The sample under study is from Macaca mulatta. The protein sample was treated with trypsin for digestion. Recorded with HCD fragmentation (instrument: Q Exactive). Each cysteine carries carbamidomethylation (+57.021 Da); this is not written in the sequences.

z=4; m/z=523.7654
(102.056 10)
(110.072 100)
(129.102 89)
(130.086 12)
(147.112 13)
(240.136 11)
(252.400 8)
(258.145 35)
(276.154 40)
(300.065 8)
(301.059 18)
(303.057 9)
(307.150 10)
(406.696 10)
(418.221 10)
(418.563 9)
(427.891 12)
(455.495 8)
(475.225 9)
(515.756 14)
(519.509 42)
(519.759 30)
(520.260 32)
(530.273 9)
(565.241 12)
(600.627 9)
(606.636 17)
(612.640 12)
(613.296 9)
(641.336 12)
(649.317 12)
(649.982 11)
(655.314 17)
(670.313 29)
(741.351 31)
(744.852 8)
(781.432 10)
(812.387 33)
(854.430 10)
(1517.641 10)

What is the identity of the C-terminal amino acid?
Residue: lysine (K).

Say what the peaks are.
147.112 = y1 +K, 276.154 = y2 +E, 613.296 = y5 +HAE, 307.150 = y5^2+, 670.313 = y6 +G, 741.351 = y7 +A, 812.387 = y8 +A, 406.696 = y8^2+, 475.225 = y9^2+ +H, 655.314 = y18^3+, 258.145 = b2 +KE, 649.317 = b18^3+, 129.102 = y1-H2O, 130.086 = y1-NH3, 240.136 = b2-H2O, 519.509 = precursor-NH3^4+, 102.056 = immonium E, 110.072 = immonium H, 519.759 = precursor-NH3^4+ M+1

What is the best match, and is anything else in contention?
KEELVARSETHAAGHAEEK
ID confidence: firm

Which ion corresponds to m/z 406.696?
m/z 406.696: y8^2+, the last 8 residues (AAGHAEEK), charge 2+.

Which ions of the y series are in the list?
y1, y2, y5, y6, y7, y8, y9 and y18.

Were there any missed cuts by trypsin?
Cleavage did not occur after K1 and R7; the total is 2.